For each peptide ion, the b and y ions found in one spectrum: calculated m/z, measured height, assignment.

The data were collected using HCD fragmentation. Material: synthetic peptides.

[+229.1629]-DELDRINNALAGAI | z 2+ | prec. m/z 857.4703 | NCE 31
132.102:50 y1
203.139:50 y2
260.160:20 y3
331.198:40 y4
345.197:110 b1
444.282:20 y5
474.240:80 b2
543.293:30 b7²⁺
587.324:30 b3
600.315:60 b8²⁺
635.833:260 b9²⁺
692.375:580 b10²⁺
702.351:200 b4
727.894:710 b11²⁺
756.404:620 b12²⁺
791.923:1000 b13²⁺
858.452:90 b5
971.536:20 b6
1012.590:130 y10
1085.579:20 b7
1127.617:20 y11
1199.622:10 b8
1240.701:20 y12
1270.659:20 b9
1369.743:30 y13
1383.743:30 b10
1454.780:10 b11

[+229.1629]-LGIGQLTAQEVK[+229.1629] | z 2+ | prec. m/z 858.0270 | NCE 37
343.254:620 b1
376.276:1000 y1
400.276:880 b2
475.344:580 y2
513.360:480 b3
570.381:260 b4
604.387:280 y3
698.440:530 b5
732.445:220 y4
803.482:250 y5
811.524:270 b6
904.530:270 y6
912.572:210 b7
983.609:130 b8
1017.614:150 y7
1111.667:130 b9
1145.673:40 y8
1202.694:210 y9
1240.710:190 b10
1315.778:40 y10
1339.778:80 b11
1372.800:160 y11

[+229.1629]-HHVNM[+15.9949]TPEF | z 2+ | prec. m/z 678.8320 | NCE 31
295.129:60 y2
359.203:410 b4²⁺
367.229:250 b1
392.182:1000 y3
432.721:390 b5²⁺
483.245:360 b6²⁺
493.229:160 y4
504.288:530 b2
596.293:370 b8²⁺
603.356:640 b3
717.399:440 b4
864.435:300 b5
965.482:470 b6

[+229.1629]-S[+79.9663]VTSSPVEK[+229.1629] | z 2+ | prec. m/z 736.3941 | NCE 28
351.223:20 y4²⁺
376.276:710 y1
397.169:600 b1
496.237:60 b2
505.318:270 y2
597.285:50 b3
604.387:50 y3
684.317:40 b4
701.440:1000 y4
771.349:70 b5
788.472:360 y5
875.504:300 y6
967.470:50 b7
976.551:350 y7
1075.620:280 y8
1096.512:80 b8

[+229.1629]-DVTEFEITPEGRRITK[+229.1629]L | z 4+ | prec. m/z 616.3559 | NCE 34
345.197:250 b1
358.243:240 y7³⁺
430.300:30 y5²⁺
433.608:190 y9³⁺
444.266:200 b2
467.291:120 y10³⁺
489.360:100 y2
504.986:380 y11³⁺
536.861:150 y7²⁺
545.313:260 b3
548.000:70 y12³⁺
587.311:90 b13³⁺
590.407:40 y3
597.023:250 y13³⁺
601.383:60 y8²⁺
649.909:770 y9²⁺
673.719:40 y15³⁺
674.356:1000 b4
700.433:400 y10²⁺
703.492:80 y4
706.742:100 y16³⁺
756.975:210 y11²⁺
821.424:320 b5
895.030:70 y13²⁺
950.467:550 b6
1063.551:50 b7

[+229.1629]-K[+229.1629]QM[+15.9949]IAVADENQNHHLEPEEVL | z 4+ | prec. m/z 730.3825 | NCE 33
132.102:90 y1
231.170:110 y2
294.218:10 b1²⁺
431.765:20 b3²⁺
488.307:30 b4²⁺
523.825:90 b5²⁺
573.359:70 b6²⁺
586.308:30 y5
587.428:20 b1
608.878:40 b7²⁺
652.012:70 b13³⁺
666.391:110 b8²⁺
672.831:60 y11²⁺
697.698:200 b14³⁺
730.913:1000 b9²⁺
735.393:150 b15³⁺
778.407:550 b16³⁺
787.934:30 b10²⁺
851.964:20 b11²⁺
853.772:90 b18³⁺
896.787:130 b19³⁺
908.985:50 b12²⁺
977.514:30 b13²⁺
1167.107:20 b16²⁺

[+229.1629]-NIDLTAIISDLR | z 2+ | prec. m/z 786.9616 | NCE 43
175.119:340 y1
288.203:1000 y2
344.213:300 b1
457.297:90 b2
572.324:420 b3
685.408:120 b4
786.456:190 b5
787.467:120 y7
857.493:200 b6
888.515:40 y8
970.577:60 b7
1001.599:120 y9

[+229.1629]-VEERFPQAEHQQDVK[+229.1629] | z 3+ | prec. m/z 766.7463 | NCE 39
329.239:240 b1
372.216:290 b4²⁺
376.276:740 y1
445.750:20 b5²⁺
458.281:250 b2
475.344:1000 y2
492.277:110 y6²⁺
494.277:20 b6²⁺
558.306:140 b7²⁺
587.324:150 b3
590.371:300 y3
592.317:20 y8²⁺
593.825:60 b8²⁺
656.346:20 y9²⁺
658.346:400 b9²⁺
704.873:100 y10²⁺
718.430:310 y4
726.875:340 b10²⁺
743.425:80 b4
778.407:30 y11²⁺
790.905:220 b11²⁺
846.488:270 y5
854.934:100 b12²⁺
856.458:50 y12²⁺
890.493:50 b5
912.447:460 b13²⁺
920.979:70 y13²⁺
961.982:40 b14²⁺
983.547:110 y6
985.500:40 y14²⁺
1112.590:30 y7
1115.605:40 b7
1183.627:20 y8
1186.642:30 b8
1315.684:110 b9
1408.738:40 y10
1452.743:30 b10

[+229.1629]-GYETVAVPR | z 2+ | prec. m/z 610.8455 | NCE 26
175.119:260 y1
272.172:390 y2
287.192:140 b1
371.240:60 y3
442.277:100 y4
450.255:100 b2
541.346:70 y5
579.298:380 b3
642.393:370 y6
680.345:130 b4
771.436:120 y7
779.414:260 b5
850.451:670 b6
934.499:130 y8
949.519:1000 b7

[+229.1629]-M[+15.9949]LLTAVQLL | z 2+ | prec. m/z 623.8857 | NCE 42
132.102:160 y1
245.186:220 y2
377.206:250 b1
490.290:500 b2
603.374:360 b3
704.421:640 b4
775.459:1000 b5
874.527:260 b6
1002.586:60 b7

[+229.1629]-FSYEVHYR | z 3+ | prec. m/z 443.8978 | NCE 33
175.119:230 y1
238.124:800 y3²⁺
287.658:270 y4²⁺
338.182:590 y2
352.180:20 y5²⁺
377.239:170 b1
433.711:10 y6²⁺
464.271:690 b2
475.241:1000 y3
496.756:20 b6²⁺
574.310:390 y4
627.334:510 b3
703.352:140 y5
756.377:630 b4
855.445:100 b5
866.416:20 y6
953.448:30 y7